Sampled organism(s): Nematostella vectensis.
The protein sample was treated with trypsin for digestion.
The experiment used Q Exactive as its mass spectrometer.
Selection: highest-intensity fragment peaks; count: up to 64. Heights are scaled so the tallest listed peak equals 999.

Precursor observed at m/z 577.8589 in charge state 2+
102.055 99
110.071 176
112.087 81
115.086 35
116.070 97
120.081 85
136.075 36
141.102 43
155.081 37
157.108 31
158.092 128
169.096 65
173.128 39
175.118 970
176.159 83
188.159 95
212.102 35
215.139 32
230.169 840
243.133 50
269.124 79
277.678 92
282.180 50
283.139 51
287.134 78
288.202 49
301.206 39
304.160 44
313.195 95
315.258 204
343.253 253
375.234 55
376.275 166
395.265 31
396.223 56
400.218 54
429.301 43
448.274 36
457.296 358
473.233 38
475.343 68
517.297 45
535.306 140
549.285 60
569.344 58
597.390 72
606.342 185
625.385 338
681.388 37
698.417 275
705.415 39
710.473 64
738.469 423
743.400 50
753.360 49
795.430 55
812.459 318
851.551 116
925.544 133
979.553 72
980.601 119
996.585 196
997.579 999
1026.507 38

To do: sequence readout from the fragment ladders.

Precursor neutral mass is 1153.703 Da (m/z 577.8589, charge state 2+).

For the y series, read from the C-terminus and start from water plus a proton (19.018):
y1 175.118: +156.100 = R
y2 304.160: +129.042 = E
y(n) 698.417: +394.257 = an unresolved gap
y(n) 812.459: +114.042 = N
Last y -> MH+ (whole peptide): 342.25 = L/I with the terminal +229.16

Beginning at a proton (1.007), read the b ions from the N-terminus:
b1 343.253: +342.246 = L/I with the terminal +229.16
b2 457.296: +114.043 = N
b4 625.385: +168.089 = maybe A + P; order not shown
b5 738.469: +113.084 = L/I
b6 851.551: +113.082 = L/I
b7 980.601: +129.050 = E
Taking water and the last b ion from MH+ leaves 156.10 = R

That gives [TMT6plex]-LN{168.089}LLER; these steps do not settle the rest. Any L could be I.

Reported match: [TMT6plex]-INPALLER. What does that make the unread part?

PA weighs 168.090, for the gap of 168.089.
Its calculated mass is 1153.702 Da, and the precursor gives 1153.703.

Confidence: confident
Ion assignments: 102.055 -> E immonium | 112.087 -> R-17 immonium | 141.102 -> PA-28 internal | 157.108 -> y1-18 | 158.092 -> y1-17 | 169.096 -> PA internal | 175.118 -> y1 | 212.102 -> NP internal | 215.139 -> LE-28 internal | 230.169 -> whole tag | 243.133 -> LE internal | 282.180 -> PAL internal | 283.139 -> NPA internal | 287.134 -> y2-17 | 304.160 -> y2 | 315.258 -> a1 | 343.253 -> b1 | 395.265 -> PALL internal | 396.223 -> NPAL internal | 400.218 -> y3-17 | 429.301 -> a2 | 457.296 -> b2 | 569.344 -> p-17^2+ | 597.390 -> a4 | 625.385 -> b4 | 681.388 -> y6-17 | 698.417 -> y6 | 710.473 -> a5 | 738.469 -> b5 | 795.430 -> y7-17 | 812.459 -> y7 | 851.551 -> b6 | 980.601 -> b7